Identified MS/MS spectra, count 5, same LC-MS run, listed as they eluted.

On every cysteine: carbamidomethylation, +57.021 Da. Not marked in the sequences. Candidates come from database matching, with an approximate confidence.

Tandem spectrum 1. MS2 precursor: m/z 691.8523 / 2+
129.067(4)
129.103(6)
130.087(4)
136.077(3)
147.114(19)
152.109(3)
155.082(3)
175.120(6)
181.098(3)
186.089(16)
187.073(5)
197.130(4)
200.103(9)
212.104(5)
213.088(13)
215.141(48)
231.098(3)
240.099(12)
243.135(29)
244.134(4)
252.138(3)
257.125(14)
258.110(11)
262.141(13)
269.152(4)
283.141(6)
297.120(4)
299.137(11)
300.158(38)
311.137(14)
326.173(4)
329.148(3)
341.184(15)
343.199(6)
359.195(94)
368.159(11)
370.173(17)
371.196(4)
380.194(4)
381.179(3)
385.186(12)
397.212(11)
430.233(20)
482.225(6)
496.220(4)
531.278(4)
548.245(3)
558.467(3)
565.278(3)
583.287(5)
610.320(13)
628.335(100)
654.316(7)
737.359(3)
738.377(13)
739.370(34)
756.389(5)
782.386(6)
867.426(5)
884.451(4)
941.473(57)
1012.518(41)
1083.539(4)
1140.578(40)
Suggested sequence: LEGAAGQQPTAPDK (confident)
Precursor error: +4.5 ppm
Identified fragments: 628.335 (y6) | 359.195 (y3) | 941.473 (y9) | 215.141 (a2) | 1012.518 (y10) | 1140.578 (y12) | 300.158 (b3) | 739.370 (y7-NH3) | 243.135 (b2) | 430.233 (y4) | 147.114 (y1) | 186.089 (int GQ) | 341.184 (y3-H2O) | 257.125 (int QQ) | 213.088 (int PD) | 610.320 (y6-H2O) | 262.141 (y2) | 738.377 (y7-H2O) | 385.186 (int AGQQ) | 240.099 (int EGA-H2O) | 258.110 (int EGA) | 200.103 (int GAA) | 343.199 (a4) | 482.225 (int PTAPD) | 129.103 (y1-H2O) | 187.073 (int EG) | 756.389 (y7) | 867.426 (y8-NH3) | 884.451 (y8) | 130.087 (y1-NH3) | 1083.539 (y11) | 371.196 (b4) | 244.134 (y2-H2O) | 129.067 (int GA) | 531.278 (y5) | 737.359 (b8-H2O) | 329.148 (int EGAA)

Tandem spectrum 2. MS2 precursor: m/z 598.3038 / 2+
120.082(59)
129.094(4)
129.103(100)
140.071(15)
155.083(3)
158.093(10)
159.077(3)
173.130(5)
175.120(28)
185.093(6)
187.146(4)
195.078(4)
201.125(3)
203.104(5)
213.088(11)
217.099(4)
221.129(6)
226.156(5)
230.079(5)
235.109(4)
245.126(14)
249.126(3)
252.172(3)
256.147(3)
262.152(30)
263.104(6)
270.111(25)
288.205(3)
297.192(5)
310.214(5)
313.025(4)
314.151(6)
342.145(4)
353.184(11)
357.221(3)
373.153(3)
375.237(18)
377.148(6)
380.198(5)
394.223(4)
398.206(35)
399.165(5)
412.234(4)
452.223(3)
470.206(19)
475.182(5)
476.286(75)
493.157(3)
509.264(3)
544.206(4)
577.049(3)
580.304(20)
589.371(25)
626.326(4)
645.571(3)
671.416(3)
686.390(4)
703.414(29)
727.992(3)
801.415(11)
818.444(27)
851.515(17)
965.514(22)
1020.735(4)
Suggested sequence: ETFDNITISR (confident)
Precursor error: +4.2 ppm
Identified fragments: 476.286 (y4) | 120.082 (immonium F) | 262.152 (y2) | 703.414 (y6) | 175.120 (y1) | 818.444 (y7) | 589.371 (y5) | 965.514 (y8) | 375.237 (y3) | 245.126 (y2-NH3) | 213.088 (b2-H2O) | 801.415 (y7-NH3) | 158.093 (y1-NH3) | 221.129 (int TF-CO) | 263.104 (int FD) | 377.148 (int FDN) | 230.079 (int DN) | 203.104 (a2) | 173.130 (int IS-CO) | 475.182 (b4-H2O) | 686.390 (y6-NH3) | 235.109 (int FD-CO) | 201.125 (int IS) | 249.126 (int TF)

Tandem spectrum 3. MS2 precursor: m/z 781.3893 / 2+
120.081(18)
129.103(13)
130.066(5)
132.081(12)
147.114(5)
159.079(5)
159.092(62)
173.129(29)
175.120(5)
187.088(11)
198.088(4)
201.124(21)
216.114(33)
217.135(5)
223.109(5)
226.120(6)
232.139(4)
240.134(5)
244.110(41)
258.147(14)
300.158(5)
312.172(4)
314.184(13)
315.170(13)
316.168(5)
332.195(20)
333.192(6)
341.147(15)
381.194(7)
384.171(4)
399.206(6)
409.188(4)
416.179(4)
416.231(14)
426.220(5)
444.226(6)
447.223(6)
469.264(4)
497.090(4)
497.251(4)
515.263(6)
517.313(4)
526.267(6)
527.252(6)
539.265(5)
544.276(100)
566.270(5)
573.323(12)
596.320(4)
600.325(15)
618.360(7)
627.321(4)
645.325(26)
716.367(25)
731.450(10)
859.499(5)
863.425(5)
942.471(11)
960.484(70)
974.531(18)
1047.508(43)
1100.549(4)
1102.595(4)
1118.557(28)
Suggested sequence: SLGWASPFATPDQGK (confident)
Precursor error: +4.3 ppm
Identified fragments: 544.276 (y5) | 960.484 (y9) | 159.092 (immonium W) | 1047.508 (y10) | 244.110 (int GW) | 216.114 (int GW-CO) | 173.129 (a2) | 1118.557 (y11) | 645.325 (y6) | 716.367 (y7) | 201.124 (b2) | 332.195 (y3) | 120.081 (immonium F) | 341.147 (int PDQ) | 416.231 (a4) | 258.147 (b3) | 129.103 (y1-H2O) | 315.170 (y3-NH3) | 314.184 (y3-H2O) | 942.471 (y9-H2O) | 515.263 (b5) | 444.226 (b4) | 527.252 (y5-NH3) | 447.223 (y4) | 526.267 (y5-H2O) | 863.425 (y8) | 316.168 (int PFA) | 159.079 (int AS) | 426.220 (b4-H2O) | 147.114 (y1) | 240.134 (b3-H2O) | 627.321 (y6-H2O) | 1100.549 (y11-H2O) | 497.251 (b5-H2O)

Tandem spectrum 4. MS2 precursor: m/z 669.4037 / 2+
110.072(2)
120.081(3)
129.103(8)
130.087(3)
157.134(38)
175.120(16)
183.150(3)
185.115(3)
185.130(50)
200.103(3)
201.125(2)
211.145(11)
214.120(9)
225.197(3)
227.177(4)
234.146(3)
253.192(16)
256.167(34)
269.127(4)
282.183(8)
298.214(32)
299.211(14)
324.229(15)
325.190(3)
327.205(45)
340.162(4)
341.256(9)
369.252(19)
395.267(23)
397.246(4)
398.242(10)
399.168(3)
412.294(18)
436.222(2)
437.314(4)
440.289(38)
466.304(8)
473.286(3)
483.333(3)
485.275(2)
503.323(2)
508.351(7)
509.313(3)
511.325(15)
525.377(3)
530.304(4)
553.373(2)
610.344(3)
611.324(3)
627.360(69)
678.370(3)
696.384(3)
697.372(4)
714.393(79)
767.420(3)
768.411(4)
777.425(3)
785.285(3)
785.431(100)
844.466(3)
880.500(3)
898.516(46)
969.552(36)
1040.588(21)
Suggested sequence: AILAALASPGNALR (confident)
Precursor error: +7.6 ppm
Identified fragments: 785.431 (y8) | 714.393 (y7) | 627.360 (y6) | 185.130 (b2) | 898.516 (y9) | 327.205 (int AALA) | 440.289 (b5) | 157.134 (a2) | 969.552 (y10) | 256.167 (int LAA) | 298.214 (b3) | 1040.588 (y11) | 369.252 (b4) | 412.294 (a5) | 175.120 (y1) | 341.256 (a4) | 227.177 (int IL) | 530.304 (y5) | 768.411 (y8-NH3) | 340.162 (int PGNA) | 269.127 (int PGN) | 697.372 (y7-NH3) | 767.420 (y8-H2O) | 473.286 (y4) | 525.377 (a6) | 880.500 (y9-H2O) | 696.384 (y7-H2O) | 553.373 (b6)

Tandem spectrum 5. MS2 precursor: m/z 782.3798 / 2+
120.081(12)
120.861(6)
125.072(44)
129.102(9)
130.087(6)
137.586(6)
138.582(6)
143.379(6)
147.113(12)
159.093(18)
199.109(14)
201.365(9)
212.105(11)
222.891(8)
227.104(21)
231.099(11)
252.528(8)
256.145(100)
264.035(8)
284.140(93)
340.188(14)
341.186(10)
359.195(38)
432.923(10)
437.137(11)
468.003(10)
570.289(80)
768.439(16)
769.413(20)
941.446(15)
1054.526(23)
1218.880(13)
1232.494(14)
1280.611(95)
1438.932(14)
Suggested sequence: PWPELGDAQPNPDK (probable)
Precursor error: +5.4 ppm
Identified fragments: 256.145 (a2) | 1280.611 (y12) | 284.140 (b2) | 570.289 (y5) | 359.195 (y3) | 1054.526 (y10) | 227.104 (int PE) | 159.093 (immonium W) | 941.446 (y9) | 199.109 (int PE-CO) | 340.188 (int PEL) | 147.113 (y1) | 212.105 (int PN) | 341.186 (y3-H2O) | 129.102 (y1-H2O) | 130.087 (y1-NH3)

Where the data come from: Material from Homo sapiens was analysed. Precursors were fragmented using HCD.